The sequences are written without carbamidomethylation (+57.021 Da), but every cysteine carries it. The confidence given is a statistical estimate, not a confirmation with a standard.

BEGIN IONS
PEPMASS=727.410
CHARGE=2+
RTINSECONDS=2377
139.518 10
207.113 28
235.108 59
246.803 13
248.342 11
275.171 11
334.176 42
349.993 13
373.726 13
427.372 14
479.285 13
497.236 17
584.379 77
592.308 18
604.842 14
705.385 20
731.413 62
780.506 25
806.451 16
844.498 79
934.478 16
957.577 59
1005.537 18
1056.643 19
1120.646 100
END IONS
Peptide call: SFVYLLM[+15.9949]PIVQK
Match probability: 0.99
Elemental formula: C70H112N14O17S; Calculated monoisotopic mass: 1452.8051 Da; Explained intensity: 79%; Bonds covered: 7 of 11; Source protein: DNA polymerase III subunit beta (dnaN, A0A0D8FT37); Species: Ferrimicrobium acidiphilum; Observed mass: 1452.805 Da; Order not fixed by the main ion series: S1-F2, P8-V10, Q11-K12
Peak annotations: [(1120.646, "y9"), (844.498, "y7"), (584.379, "y5"), (731.413, "y6"), (235.108, "b2"), (957.577, "y8"), (334.176, "b3"), (207.113, "a2"), (705.385, "b6-H2O"), (1056.643, "y9-CH4SO"), (592.308, "b5-H2O"), (497.236, "b4"), (479.285, "y8^2"), (275.171, "y2")]

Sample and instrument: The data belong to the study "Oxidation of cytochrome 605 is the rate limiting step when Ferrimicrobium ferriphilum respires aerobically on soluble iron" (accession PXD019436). The sample analysed here came from Ferrimicrobium acidiphilum DSM 19497. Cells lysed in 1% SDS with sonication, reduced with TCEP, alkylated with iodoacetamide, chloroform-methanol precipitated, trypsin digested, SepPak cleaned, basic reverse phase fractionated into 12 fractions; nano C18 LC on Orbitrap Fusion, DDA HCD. Sample conditions: strain: DSM 19497; material: cells. The peptides result from digestion with trypsin. Mass spectrometer: Orbitrap Fusion. Fragmentation method: HCD.